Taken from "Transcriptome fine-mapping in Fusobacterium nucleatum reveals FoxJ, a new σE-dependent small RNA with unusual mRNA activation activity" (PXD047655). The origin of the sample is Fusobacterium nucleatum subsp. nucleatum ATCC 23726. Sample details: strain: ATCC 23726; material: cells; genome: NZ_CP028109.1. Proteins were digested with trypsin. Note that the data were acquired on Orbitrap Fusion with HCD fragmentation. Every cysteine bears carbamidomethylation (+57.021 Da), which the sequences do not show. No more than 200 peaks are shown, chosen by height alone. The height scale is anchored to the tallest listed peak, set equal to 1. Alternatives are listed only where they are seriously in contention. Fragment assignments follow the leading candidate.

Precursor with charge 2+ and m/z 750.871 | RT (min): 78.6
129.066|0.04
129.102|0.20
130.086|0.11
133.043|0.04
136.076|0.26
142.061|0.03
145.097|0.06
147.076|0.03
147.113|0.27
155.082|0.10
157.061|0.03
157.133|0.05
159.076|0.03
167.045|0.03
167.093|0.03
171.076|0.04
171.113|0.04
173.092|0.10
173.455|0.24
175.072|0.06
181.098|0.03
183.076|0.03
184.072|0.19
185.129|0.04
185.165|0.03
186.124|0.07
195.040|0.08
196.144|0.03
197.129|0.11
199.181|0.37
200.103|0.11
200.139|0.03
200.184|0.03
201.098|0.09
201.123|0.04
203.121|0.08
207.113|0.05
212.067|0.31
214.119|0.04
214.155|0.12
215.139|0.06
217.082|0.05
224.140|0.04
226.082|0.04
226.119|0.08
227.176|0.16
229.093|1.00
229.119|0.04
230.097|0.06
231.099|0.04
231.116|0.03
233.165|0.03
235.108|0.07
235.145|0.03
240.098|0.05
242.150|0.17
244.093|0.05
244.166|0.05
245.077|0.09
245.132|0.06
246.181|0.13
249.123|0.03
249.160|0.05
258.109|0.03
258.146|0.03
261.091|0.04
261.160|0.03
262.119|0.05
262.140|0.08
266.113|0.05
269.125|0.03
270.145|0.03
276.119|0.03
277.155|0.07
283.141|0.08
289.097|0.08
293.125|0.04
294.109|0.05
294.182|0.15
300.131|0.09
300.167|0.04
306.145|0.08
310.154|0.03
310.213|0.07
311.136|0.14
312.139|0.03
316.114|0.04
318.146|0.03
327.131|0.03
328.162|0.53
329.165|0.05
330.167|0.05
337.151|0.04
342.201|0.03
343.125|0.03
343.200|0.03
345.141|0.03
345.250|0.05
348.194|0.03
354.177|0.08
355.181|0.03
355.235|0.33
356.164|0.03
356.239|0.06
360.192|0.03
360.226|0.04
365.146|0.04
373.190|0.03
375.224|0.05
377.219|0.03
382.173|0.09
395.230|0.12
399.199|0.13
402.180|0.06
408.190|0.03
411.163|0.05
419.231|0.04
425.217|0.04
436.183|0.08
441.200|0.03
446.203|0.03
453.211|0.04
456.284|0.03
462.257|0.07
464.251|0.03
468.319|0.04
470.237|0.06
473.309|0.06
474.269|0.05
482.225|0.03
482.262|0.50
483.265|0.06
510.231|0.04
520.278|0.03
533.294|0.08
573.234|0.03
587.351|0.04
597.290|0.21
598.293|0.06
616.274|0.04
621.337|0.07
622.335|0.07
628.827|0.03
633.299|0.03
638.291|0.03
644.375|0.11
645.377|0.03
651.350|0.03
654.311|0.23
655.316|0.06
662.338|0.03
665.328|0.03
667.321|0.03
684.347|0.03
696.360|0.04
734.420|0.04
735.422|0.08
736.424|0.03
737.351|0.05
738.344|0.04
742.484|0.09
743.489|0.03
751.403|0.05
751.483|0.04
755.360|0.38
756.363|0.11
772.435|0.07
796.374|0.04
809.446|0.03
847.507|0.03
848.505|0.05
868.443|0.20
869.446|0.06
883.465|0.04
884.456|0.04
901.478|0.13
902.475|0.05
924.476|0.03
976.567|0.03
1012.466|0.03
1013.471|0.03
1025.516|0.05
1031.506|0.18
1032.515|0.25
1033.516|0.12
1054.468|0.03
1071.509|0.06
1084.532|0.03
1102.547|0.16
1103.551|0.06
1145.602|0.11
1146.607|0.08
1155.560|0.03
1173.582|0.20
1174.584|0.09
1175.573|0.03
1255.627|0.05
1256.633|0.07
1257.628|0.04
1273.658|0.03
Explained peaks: 129.10 [y1-18]; 130.09 [y1-17]; 136.08 [Y immonium]; 147.11 [y1]; 159.08 [internal TG]; 171.11 [internal VA]; 186.12 [internal NV-28]; 197.13 [internal IT-18]; 201.10 [a2]; 207.11 [internal AY-28]; 212.07 [b2-17]; 214.12 [internal NV]; 215.14 [internal IT]; 229.09 [b2]; 230.10 [b2 13C]; 235.11 [internal AY]; 242.15 [internal VAA]; 249.12 [internal TF]; 277.16 [y2-17]; 294.18 [y2]; 300.17 [a3]; 306.15 [internal AAY]; 310.15 [b3-18]; 311.14 [b3-17]; 312.14 [b3-17 13C]; 328.16 [b3]; 329.17 [b3 13C]; 348.19 [internal AYI]; 377.22 [y3-18]; 382.17 [b4-17]; 395.23 [y3]; 399.20 [b4]; 419.23 [internal AAYI]; 453.21 [b5-17]; 464.25 [y4-18]; 470.24 [b5]; 482.26 [y4]; 483.27 [y4 13C]; 597.29 [y5]; 598.29 [y5 13C]; 616.27 [b6-17]; 633.30 [b6]; 654.31 [y6]; 655.32 [y6 13C]; 737.35 [y7-18]; 755.36 [y7]; 756.36 [y7 13C]; 868.44 [y8]; 869.45 [y8 13C]; 1031.51 [y9]; 1084.53 [y10-18]; 1102.55 [y10]; 1103.55 [y10 13C]; 1155.56 [y11-18]; 1173.58 [y11]; 1174.58 [y11 13C]; 1255.63 [y12-17]; 1256.63 [y12-17 13C]; 1257.63 [y12-17 13C2]
Ranking:
1. NNVAAYITGN[Deamidated]STFK - 99%
Elemental formula: C66H101N17O23 | Matched intensity: 48% | Bonds covered: 12 of 13 | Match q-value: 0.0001 | From protein: Outer membrane autotransporter barrel domain protein (HMPREF0397_1639, D5REK4) | Residues: 1654-1667